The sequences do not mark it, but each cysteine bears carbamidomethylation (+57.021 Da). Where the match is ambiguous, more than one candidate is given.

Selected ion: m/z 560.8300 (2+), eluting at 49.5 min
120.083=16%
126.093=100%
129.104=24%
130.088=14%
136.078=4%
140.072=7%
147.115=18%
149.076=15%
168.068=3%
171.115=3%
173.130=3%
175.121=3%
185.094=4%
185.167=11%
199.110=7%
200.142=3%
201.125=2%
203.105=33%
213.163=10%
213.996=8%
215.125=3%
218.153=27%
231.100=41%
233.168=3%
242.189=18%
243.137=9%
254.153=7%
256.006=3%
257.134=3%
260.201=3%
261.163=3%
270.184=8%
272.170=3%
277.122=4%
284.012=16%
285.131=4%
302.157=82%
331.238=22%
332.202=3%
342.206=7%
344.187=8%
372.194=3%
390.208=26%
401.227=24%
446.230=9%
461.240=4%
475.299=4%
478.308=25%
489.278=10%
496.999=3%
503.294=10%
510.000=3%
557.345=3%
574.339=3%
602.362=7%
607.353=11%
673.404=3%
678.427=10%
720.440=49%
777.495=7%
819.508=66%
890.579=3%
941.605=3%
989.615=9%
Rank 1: (+42.01)-MKVLEFLAK
Chance of being right: 0.75
Next best: MK(+42.01)VLEFLAK (confidence 0.25)
The peaks do not settle the modification site.
Observed mass: 1119.645 Da
Labelled peaks (first sequence): immonium F = 120.083 | y_1-H2O = 129.104 | y_1-NH3 = 130.088 | y_1 = 147.115 | internal VL-CO = 185.167 | y_2-H2O = 200.142 | y_2-NH3 = 201.125 | internal VL = 213.163 | y_2 = 218.153 | internal FL-CO = 233.168 | internal LE = 243.137 | internal FL = 261.163 | internal EF = 277.122 | b_2-NH3 = 285.131 | b_2 = 302.157 | y_3 = 331.238 | internal FLA = 332.202 | internal VLE = 342.206 | internal LEF-H2O = 372.194 | internal LEF = 390.208 | b_3 = 401.227 | y_4 = 478.308 | internal VLEF = 489.278 | internal LEFL = 503.294 | y_5 = 607.353 | y_6 = 720.440 | y_7 = 819.508

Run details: The sample derives from Homo sapiens. Proteins were proteolysed with trypsin. Fragmentation was carried out by HCD.